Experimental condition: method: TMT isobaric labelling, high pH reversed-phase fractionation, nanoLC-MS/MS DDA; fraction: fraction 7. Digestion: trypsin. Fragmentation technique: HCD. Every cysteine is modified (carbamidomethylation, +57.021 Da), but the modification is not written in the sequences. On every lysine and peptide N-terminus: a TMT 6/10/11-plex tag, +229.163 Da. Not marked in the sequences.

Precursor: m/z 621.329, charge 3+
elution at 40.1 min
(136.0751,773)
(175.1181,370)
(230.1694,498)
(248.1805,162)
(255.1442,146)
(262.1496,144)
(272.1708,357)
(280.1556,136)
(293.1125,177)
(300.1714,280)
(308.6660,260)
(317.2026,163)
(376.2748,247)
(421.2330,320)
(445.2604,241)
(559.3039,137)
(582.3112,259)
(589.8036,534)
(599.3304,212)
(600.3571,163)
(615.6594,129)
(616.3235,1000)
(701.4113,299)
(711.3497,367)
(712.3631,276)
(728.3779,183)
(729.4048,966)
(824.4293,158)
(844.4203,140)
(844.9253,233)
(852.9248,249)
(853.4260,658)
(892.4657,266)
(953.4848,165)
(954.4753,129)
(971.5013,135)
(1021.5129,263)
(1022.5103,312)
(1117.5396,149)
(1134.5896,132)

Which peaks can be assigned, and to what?
175.1181: y1 +R; 272.1708: y2 +P; 599.3304: y5 +NGR; 300.1714: y5²⁺; 728.3779: y6 +E; 421.2330: y7²⁺ +I; 317.2026: b1 +S; 445.2604: b2 +Q; 559.3039: b3 +N; 616.3235: b4 +G; 729.4048: b5 +L; 892.4657: b6 +Y; 1021.5129: b7 +E; 1134.5896: b8 +I; 844.4203: b13²⁺; 255.1442: y2-NH3; 582.3112: y5-NH3; 711.3497: y6-NH3; 824.4293: y7-NH3; 953.4848: y8-NH3; 701.4113: a5; 615.6594: p-NH3³⁺; 293.1125: internal YE; 136.0751: Y immonium; 230.1694: tag ion; 844.9253: b13²⁺ isotope; 1022.5103: b7 isotope

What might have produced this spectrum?
SQNGLYEIENGRPR (confidence 99%)

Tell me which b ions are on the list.
b1, b2, b3, b4, b5, b6, b7, b8 and b13.

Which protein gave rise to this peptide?
ADP-ribose pyrophosphatase, mitochondrial (Nudt9, Q8BVU5, Mus musculus), residues 135 to 148.